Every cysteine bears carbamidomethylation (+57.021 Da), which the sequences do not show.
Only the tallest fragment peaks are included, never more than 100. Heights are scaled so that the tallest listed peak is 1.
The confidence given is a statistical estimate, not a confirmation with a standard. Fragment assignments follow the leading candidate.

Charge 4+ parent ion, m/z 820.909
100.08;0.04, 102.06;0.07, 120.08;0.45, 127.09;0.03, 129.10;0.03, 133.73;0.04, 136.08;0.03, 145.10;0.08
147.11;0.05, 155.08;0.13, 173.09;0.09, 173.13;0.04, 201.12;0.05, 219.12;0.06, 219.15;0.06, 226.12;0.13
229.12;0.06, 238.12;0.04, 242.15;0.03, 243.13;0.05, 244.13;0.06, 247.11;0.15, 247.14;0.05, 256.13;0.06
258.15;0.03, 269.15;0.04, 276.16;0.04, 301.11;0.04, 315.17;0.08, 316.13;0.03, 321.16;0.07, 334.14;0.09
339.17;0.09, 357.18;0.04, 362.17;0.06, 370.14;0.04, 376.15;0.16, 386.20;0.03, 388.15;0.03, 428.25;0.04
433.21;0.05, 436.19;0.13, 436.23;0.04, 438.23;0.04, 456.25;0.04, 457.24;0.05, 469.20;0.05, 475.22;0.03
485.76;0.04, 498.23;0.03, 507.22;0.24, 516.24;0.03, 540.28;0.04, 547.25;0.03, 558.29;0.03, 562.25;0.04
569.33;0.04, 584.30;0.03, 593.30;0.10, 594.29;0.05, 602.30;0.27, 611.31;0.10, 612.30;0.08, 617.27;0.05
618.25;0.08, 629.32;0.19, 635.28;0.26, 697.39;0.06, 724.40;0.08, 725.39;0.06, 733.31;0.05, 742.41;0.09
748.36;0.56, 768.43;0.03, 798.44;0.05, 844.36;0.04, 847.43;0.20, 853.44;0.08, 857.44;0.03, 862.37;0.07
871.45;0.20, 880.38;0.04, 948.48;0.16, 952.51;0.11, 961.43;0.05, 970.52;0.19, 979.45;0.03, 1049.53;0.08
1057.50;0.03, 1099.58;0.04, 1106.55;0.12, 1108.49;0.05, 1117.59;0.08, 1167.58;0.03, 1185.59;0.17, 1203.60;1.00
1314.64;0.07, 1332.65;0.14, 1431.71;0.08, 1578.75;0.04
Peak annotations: y1 = 147.11 | y2 = 276.16 | y3 = 436.19 | y4 = 507.22 | y5 = 635.28 | y6 = 748.36 | y7 = 847.43 | y8 = 948.48 | y9 = 1049.53 | y10 = 1106.55 | y11 = 1203.60 | y11^2 = 602.30 | y12 = 1332.65 | y13 = 1431.71 | y14 = 1578.75 | b2 = 173.09 | b3 = 244.13 | b4 = 315.17 | b6 = 516.24 | b7 = 629.32 | b8 = 742.41 | b9 = 871.45 | b10 = 970.52 | b11 = 1117.59 | y1-18 = 129.10 | y2-18 = 258.15 | y5-18 = 617.27 | y5-17 = 618.25 | y11-18 = 1185.59 | y11-18^2 = 593.30 | b2-18 = 155.08 | b3-18 = 226.12 | b6-18 = 498.23 | b7-18 = 611.31 | b7-17 = 612.30 | b8-18 = 724.40 | b8-17 = 725.39 | b9-18 = 853.44 | b10-18 = 952.51 | b11-18 = 1099.58 | a2 = 145.10 | int TV-28 = 173.13 | int TV = 201.12 | int VM[+15.9949]-28 = 219.12 | int VF-28 = 219.15 | int EV = 229.12 | int PGT-18 = 238.12 | int LQ = 242.15 | int IE = 243.13 | int VM[+15.9949] = 247.11 | int VF = 247.14 | int PGT = 256.13 | int DGQ = 301.11 | int SVM[+15.9949]-18 = 316.13 | int SVM[+15.9949] = 334.14 | int PGTT = 357.18 | int FVD = 362.17 | int M[+15.9949]VE = 376.15 | int ASNL = 386.20 | int DGQS = 388.15 | int SNLI = 428.25 | int SVM[+15.9949]V = 433.21 | int PGTTV = 456.25 | int VM[+15.9949]VE = 475.22 | int PGTTVL = 569.33 | Imm-E = 102.06 | Imm-F = 120.08
Peptide: ATAASNLIEVFVDGQSVM[+15.9949]VEPGTTVLQACEK
Match probability: 99%
Modified residues: oxidation on M18; Elemental formula: C140H230N36O50S2; Calculated mass: 3279.6003 Da; Explained intensity: 84%; Bond coverage: 23 of 30; Source protein: NADH-ubiquinone oxidoreductase 75 kDa subunit, mitochondrial (NDUFS1, P28331); Residues the ladder does not order: A1-T2, S5-N6, V12-V17

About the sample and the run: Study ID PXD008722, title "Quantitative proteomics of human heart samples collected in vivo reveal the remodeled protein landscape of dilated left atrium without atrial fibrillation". The material is from Homo sapiens. Recorded for this sample: material: right atrium biopsy; clinical group: mitral valve regurgitation; fraction: 3. The sample was digested using trypsin. MS instrument: Q Exactive | fragmentation: HCD.